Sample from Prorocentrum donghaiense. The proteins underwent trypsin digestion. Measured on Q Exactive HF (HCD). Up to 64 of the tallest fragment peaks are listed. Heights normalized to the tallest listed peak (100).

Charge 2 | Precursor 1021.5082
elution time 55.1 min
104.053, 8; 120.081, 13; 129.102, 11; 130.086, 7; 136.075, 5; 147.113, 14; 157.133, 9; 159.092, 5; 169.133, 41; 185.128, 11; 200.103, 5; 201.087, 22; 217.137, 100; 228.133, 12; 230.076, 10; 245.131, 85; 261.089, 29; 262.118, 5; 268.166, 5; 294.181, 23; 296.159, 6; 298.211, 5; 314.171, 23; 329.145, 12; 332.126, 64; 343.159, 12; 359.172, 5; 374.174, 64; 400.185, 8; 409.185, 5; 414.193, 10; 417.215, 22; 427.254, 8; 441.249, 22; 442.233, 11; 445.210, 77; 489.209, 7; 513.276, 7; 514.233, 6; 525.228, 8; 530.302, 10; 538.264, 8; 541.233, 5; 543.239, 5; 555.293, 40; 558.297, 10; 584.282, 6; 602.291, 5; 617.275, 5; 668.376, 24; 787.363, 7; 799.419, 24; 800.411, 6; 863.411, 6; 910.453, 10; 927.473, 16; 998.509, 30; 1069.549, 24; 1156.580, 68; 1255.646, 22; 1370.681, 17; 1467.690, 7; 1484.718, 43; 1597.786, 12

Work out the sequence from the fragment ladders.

Precursor m/z 1021.5082 at 2+ works out to 2041.002 Da neutral mass.

y-ion ladder, read starting at the C-terminus, from H2O plus a proton (19.018):
y1 147.113: +128.095 = K
y2 294.181: +147.068 = F
y3 441.249: +147.068 = F
y4 555.293: +114.044 = N
y5 668.376: +113.083 = L/I
y6 799.419: +131.043 = M
y7 927.473: +128.054 = Q
y8 998.509: +71.036 = A
y9 1069.549: +71.040 = A
y10 1156.580: +87.031 = S
y11 1255.646: +99.066 = V
y12 1370.681: +115.035 = D
y13 1484.718: +114.037 = N
Spacing between the final y ion and MH+: 557.29 = residues not identified by this step

For the b series, read from the N-terminus and start from a proton (1.007):
b2 245.131: +244.124 = possibly F + P, or L/I + M
b3 374.174: +129.043 = E
b4 445.210: +71.036 = A
b5 558.297: +113.087 = L/I
b7 787.363: +229.066 = possibly D + N

Result: [gap 244.124]EALNDVSAAQMLNFFK, incomplete where a mass is shown. L is written for L/I.

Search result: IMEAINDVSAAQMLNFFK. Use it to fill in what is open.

IM accounts for the 244.124 gap (calc. 244.125).
Its calculated mass is 2041.001 Da, and the precursor gives 2041.002.

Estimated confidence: 0.99
Ion assignments: imm(M) (104.053), imm(F) (120.081), y1-H2O (129.102), y1-NH3 (130.086), y1 (147.113), int. AI-CO (157.133), int. AI (185.128), int. AQ (200.103), int. EA (201.087), a2 (217.137), int. IN (228.133), int. ND (230.076), b2 (245.131), int. ME (261.089), int. NF (262.118), y2 (294.181), int. EAI-H2O (296.159), int. EAI (314.171), int. NDV (329.145), int. MEA (332.126), int. IND (343.159), int. MLN (359.172), b3 (374.174), int. NFF (409.185), a4 (417.215), y3 (441.249), b4 (445.210), a5 (530.302), y4-NH3 (538.264), y4 (555.293), b5 (558.297), y5 (668.376), b7 (787.363), y6 (799.419), y7-NH3 (910.453), y7 (927.473), y8 (998.509), y9 (1069.549), y10 (1156.580), y11 (1255.646), y12 (1370.681), y13-NH3 (1467.690), y13 (1484.718)